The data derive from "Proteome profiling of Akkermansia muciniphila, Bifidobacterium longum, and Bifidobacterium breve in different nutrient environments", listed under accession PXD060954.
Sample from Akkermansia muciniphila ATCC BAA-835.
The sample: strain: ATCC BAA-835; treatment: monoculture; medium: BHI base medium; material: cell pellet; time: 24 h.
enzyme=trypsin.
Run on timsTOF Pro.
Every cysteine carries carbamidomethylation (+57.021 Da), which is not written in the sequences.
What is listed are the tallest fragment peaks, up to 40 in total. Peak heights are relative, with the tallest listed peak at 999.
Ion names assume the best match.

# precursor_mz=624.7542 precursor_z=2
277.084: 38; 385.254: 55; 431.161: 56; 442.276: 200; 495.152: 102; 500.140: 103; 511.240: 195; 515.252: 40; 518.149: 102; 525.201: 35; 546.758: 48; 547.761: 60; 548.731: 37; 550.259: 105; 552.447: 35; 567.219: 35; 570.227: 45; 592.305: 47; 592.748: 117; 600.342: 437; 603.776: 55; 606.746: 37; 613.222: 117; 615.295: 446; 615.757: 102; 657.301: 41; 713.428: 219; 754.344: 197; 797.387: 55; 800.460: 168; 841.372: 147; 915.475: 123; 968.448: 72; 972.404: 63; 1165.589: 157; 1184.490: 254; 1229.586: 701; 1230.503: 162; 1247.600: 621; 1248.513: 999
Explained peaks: 657.301 -> y5, 754.344 -> y6, 841.372 -> y7, 972.404 -> y8, 277.084 -> b2, 495.152 -> b4, 431.161 -> b4-CH4SO, 592.748 -> p-CH4SO^2, 615.757 -> p-H2O^2
ID: M[+15.9949]EMSPYDMTK [90%]
Modifications: oxidation on M1 | Theoretical neutral mass: 1247.4872 Da | Precursor error: +5.3 ppm | Cleavages seen: 4 of 9 | Source protein: Translation initiation factor IF-1 (infA, B2URH3) | Species: Akkermansia muciniphila | Precursor neutral mass: 1247.494 Da | Order not shown by the fragments: M1-E2, Y6-K10
Likely co-fragmented peptide: QGM[+15.9949]DSLGTGPLR (2+), giving 385.254 -> y3, 442.276 -> y4, 600.342 -> y6, 713.428 -> y7, 800.460 -> y8